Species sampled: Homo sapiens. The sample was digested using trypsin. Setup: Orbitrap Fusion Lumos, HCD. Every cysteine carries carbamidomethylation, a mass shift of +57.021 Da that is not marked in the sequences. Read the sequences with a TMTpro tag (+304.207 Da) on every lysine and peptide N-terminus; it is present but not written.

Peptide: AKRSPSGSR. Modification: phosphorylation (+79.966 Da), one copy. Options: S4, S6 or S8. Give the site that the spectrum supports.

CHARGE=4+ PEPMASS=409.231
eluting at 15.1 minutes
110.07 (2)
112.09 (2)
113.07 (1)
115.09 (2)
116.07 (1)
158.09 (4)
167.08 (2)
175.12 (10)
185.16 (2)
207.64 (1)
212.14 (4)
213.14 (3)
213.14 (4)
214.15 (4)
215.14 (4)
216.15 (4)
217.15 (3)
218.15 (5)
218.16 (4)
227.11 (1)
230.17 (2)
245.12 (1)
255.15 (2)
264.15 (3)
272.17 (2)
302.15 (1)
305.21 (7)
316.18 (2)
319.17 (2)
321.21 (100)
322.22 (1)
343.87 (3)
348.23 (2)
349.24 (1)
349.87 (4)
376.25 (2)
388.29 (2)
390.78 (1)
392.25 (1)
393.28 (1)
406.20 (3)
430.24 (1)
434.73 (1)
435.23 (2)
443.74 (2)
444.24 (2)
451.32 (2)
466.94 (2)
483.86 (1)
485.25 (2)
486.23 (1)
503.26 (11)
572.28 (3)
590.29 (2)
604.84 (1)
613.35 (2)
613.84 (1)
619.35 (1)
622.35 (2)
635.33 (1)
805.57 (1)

Checked against y4 at 406.20 and y5 at 503.26: S4 fits, no fit for S6. For y3 at 319.17, y4 at 406.20 and y5 at 503.26, S4 gives a match and placement on S8 gives none. The residue carrying it is S4: AKRS[Phospho]PSGSR.

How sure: firm
Explained peaks: 175.12 is y1, 319.17 is y3, 406.20 is y4, 503.26 is y5, 376.25 is b1, 322.22 is b3+++, 158.09 is y1-NH3, 245.12 is y2-NH3, 302.15 is y3-NH3, 485.25 is y5-H2O, 486.23 is y5-NH3, 572.28 is y6-H3PO4, 112.09 is immonium R-NH3, 305.21 is tag ion